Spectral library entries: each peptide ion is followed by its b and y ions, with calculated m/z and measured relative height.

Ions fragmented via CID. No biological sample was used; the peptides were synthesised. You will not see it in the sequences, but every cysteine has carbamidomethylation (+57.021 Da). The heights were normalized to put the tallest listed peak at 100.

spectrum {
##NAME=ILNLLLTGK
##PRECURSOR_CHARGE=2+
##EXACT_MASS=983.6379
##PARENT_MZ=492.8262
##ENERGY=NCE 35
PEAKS
[147.113,2] = y1, [204.134,3] = y2,
[227.175,23] = b2, [305.182,13] = y3,
[341.218,11] = b3, [379.742,2] = y7²⁺,
[418.266,16] = y4, [436.284,2] = y8²⁺,
[454.302,11] = b4, [531.350,19] = y5,
[567.386,9] = b5, [644.434,14] = y6,
[680.471,8] = b6, [758.477,100] = y7,
[781.518,2] = b7, [838.540,1] = b8,
[871.561,9] = y8
}

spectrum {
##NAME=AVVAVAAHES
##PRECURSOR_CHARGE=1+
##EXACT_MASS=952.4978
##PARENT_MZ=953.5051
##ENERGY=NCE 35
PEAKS
[341.218,1] = b4, [372.151,12] = y3,
[443.188,4] = y4, [511.324,5] = b6,
[514.226,10] = y5, [582.361,13] = b7,
[613.294,5] = y6, [684.331,9] = y7,
[719.420,34] = b8, [783.400,3] = y8,
[848.462,100] = b9
}

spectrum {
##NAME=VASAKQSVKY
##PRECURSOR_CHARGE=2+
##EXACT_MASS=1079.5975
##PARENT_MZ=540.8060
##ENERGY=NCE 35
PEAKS
[171.113,9] = b2, [182.081,7] = y1,
[258.145,5] = b3, [293.171,4] = b6²⁺,
[310.176,32] = y2, [329.182,3] = b4,
[376.719,3] = y6²⁺, [409.245,4] = y3,
[412.237,4] = y7²⁺, [450.269,12] = b9²⁺,
[455.753,82] = y8²⁺, [457.277,5] = b5,
[491.272,41] = y9²⁺, [496.277,10] = y4,
[585.336,8] = b6, [624.335,11] = y5,
[672.367,13] = b7, [752.430,12] = y6,
[771.436,100] = b8, [823.467,10] = y7,
[899.531,6] = b9, [910.499,27] = y8,
[981.536,2] = y9
}

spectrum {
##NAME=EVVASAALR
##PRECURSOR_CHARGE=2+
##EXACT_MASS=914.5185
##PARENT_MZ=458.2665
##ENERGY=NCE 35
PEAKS
[175.119,20] = y1, [229.118,17] = b2,
[288.203,29] = y2, [294.677,2] = y6²⁺,
[328.187,8] = b3, [344.211,41] = y7²⁺,
[359.240,55] = y3, [399.224,6] = b4,
[430.277,69] = y4, [486.256,3] = b5,
[517.309,100] = y5, [557.293,2] = b6,
[588.346,72] = y6, [628.330,2] = b7,
[687.415,42] = y7, [741.414,3] = b8
}

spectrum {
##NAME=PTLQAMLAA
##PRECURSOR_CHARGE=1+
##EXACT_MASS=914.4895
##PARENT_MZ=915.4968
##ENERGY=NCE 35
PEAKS
[440.250,13] = b4, [476.254,1] = y5,
[511.287,10] = b5, [604.312,2] = y6,
[642.328,23] = b6, [717.396,3] = y7,
[755.412,63] = b7, [826.449,100] = b8
}

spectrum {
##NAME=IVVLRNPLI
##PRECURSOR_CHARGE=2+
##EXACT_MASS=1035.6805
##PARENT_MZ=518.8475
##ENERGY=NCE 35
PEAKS
[213.160,18] = b2, [312.228,7] = b3,
[342.239,7] = y3, [396.758,33] = b7²⁺,
[412.771,15] = y7²⁺, [425.312,3] = b4,
[453.300,100] = b8²⁺, [456.282,6] = y4,
[462.305,3] = y8²⁺, [581.413,6] = b5,
[612.383,10] = y5, [695.456,11] = b6,
[725.467,13] = y6, [792.509,6] = b7,
[824.535,42] = y7, [905.593,6] = b8
}

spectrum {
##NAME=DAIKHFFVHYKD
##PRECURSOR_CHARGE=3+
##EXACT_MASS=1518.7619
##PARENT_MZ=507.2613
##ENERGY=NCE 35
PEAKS
[187.071,14] = b2, [213.105,5] = y3²⁺,
[262.140,7] = y2, [281.635,25] = y4²⁺,
[283.158,5] = b5²⁺, [300.155,18] = b3,
[331.169,5] = y5²⁺, [356.692,7] = b6²⁺,
[404.703,27] = y6²⁺, [425.203,30] = y3,
[428.250,5] = b4, [430.227,27] = b7²⁺,
[478.237,32] = y7²⁺, [479.761,39] = b8²⁺,
[546.767,100] = y8²⁺, [548.290,41] = b9²⁺,
[562.262,45] = y4, [565.309,9] = b5,
[610.814,93] = y9²⁺, [629.822,50] = b10²⁺,
[661.330,25] = y5, [667.356,73] = y10²⁺,
[693.870,45] = b11²⁺, [702.875,18] = y11²⁺,
[712.378,14] = b6, [808.399,16] = y6,
[859.446,7] = b7, [955.467,5] = y7,
[958.515,7] = b8, [1092.526,5] = y8
}

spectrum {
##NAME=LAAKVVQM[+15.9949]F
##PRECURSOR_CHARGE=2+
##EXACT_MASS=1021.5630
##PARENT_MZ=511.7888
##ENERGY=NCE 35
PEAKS
[166.086,10] = y1, [185.128,11] = b2,
[256.166,4] = b3, [313.122,40] = y2,
[355.732,4] = b7²⁺, [384.261,9] = b4,
[419.728,5] = y7²⁺, [429.249,100] = b8²⁺,
[441.180,37] = y3, [455.247,6] = y8²⁺,
[483.329,25] = b5, [540.249,6] = y4,
[582.397,46] = b6, [639.317,11] = y5,
[710.456,47] = b7, [767.412,6] = y6,
[838.449,30] = y7, [857.491,25] = b8,
[909.486,3] = y8
}

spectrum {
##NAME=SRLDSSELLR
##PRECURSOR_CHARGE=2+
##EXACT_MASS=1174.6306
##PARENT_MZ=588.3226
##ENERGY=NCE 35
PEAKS
[175.119,10] = y1, [244.140,10] = b2,
[288.203,4] = y2, [357.224,4] = b3,
[401.287,35] = y3, [444.725,3] = b8²⁺,
[472.251,84] = b4, [501.267,2] = b9²⁺,
[530.330,6] = y4, [544.807,7] = y9²⁺,
[559.283,5] = b5, [617.362,7] = y5,
[646.315,3] = b6, [704.394,100] = y6,
[775.358,44] = b7, [819.421,23] = y7,
[888.442,34] = b8, [932.505,47] = y8,
[1001.526,32] = b9
}